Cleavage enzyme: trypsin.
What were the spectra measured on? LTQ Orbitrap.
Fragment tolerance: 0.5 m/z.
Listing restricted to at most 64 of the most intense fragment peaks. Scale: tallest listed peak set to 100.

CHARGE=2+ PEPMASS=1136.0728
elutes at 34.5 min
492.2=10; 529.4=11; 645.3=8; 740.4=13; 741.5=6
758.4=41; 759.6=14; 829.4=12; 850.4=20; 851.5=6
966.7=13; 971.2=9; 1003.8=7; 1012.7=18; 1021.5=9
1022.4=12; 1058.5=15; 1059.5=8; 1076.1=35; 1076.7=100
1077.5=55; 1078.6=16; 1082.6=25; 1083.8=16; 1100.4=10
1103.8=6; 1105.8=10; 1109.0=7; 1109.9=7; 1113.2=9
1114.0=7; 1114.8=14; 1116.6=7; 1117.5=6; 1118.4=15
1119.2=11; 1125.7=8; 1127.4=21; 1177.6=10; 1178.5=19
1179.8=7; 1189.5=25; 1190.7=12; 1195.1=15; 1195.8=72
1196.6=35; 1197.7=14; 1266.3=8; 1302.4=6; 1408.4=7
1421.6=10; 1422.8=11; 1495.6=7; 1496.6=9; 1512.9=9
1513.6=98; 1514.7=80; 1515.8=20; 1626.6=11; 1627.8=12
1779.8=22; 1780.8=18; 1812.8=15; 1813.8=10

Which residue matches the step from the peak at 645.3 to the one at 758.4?
Taking the difference yields 113.1, in agreement with leucine or isoleucine (L/I), residue mass 113.1.

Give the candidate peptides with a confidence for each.
1. TQTKGEIPNLLPEGSVDEDTK (near certain)

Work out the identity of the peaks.
y4	492.2
b6	645.3
b7-H2O	740.4
b7	758.4
b7+i	759.6
y8	850.4
y8+i	851.5
y18(2+)	971.2
b19(2+) or y19-H2O(2+)	1012.7
y19(2+)	1021.5
y10-H2O	1058.5
y10-H2O+i	1059.5
y10	1076.7
b10	1082.6
b10+i	1083.8
b11-H2O	1177.6
y11	1189.5
b11	1195.8
b11+i	1196.6
y12	1302.4
b13	1421.6
b13+i	1422.8
y14-H2O	1495.6
y14-NH3	1496.6
y14	1513.6
y14+i	1514.7
y15	1626.6
y15+i	1627.8
b17	1779.8
b17+i	1780.8
y17	1812.8
y17+i	1813.8